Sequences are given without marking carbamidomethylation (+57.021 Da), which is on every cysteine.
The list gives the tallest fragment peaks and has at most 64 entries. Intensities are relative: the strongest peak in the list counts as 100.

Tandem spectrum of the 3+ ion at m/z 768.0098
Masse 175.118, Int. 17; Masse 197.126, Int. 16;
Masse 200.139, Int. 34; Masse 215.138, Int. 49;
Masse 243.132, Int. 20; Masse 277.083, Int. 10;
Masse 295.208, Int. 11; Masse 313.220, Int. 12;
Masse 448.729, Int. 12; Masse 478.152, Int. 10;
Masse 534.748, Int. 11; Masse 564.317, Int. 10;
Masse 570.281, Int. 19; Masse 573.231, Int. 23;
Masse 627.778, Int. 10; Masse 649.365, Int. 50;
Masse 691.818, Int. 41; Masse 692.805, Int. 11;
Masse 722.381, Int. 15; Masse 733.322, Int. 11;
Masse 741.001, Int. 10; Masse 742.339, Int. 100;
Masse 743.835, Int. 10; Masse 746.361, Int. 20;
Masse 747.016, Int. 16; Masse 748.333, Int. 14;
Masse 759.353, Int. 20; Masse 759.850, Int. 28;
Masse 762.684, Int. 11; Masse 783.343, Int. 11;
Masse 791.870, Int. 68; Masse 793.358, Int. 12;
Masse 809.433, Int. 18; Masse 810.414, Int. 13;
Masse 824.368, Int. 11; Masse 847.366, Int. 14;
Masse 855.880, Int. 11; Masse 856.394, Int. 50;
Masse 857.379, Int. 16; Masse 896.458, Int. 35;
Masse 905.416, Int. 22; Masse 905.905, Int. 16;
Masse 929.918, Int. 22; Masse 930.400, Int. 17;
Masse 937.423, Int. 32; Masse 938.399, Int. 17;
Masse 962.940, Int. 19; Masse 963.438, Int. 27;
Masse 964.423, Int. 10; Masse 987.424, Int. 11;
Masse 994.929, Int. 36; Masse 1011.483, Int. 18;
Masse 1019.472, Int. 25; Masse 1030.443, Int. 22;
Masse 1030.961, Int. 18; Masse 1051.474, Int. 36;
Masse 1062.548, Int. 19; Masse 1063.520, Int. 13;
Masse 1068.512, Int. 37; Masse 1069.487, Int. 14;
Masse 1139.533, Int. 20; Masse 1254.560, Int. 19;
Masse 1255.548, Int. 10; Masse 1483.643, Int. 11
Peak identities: y4 at 564.317, y6 +SA at 722.381, y7 +S at 809.433, y8 +S at 896.458, y8^2 at 448.729, y9 +D at 1011.483, y10 +G at 1068.512, y10^2 at 534.748, y11 +A at 1139.533, y11^2 at 570.281, y12 +D at 1254.560, y12^2 at 627.778, y14^2 +GA at 691.818, y15 +T at 1483.643, y15^2 at 742.339, y16^2 +V at 791.870, y17^2 +E at 856.394, y18^2 +M[Oxidation] at 929.918, y20^2 +SN at 1030.443, b2 +EL at 243.132, y10-NH3 at 1051.474, y15-H2O^2 at 733.322, y16-NH3^2 at 783.343, b5-H2O at 573.231, a2 at 215.138, int. M[Oxidation]E at 277.083
Interpretation: ELSNM[Oxidation]EVTGADAGDSSSANFRK (99%)
Theoretical neutral mass: 2301.0179 Da
Matched intensity: 51%
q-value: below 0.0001
From protein: Eukaryotic translation initiation factor 4 gamma 3-like (A0A7M6UG08)
Location: 396-417
Residues the ladder does not order: E1-L2, S3-N4, G9-A10, S17-A18, N19-K22

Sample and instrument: Species: Nasonia vitripennis. Protein digestion was performed with trypsin. Instrument = Q Exactive HF.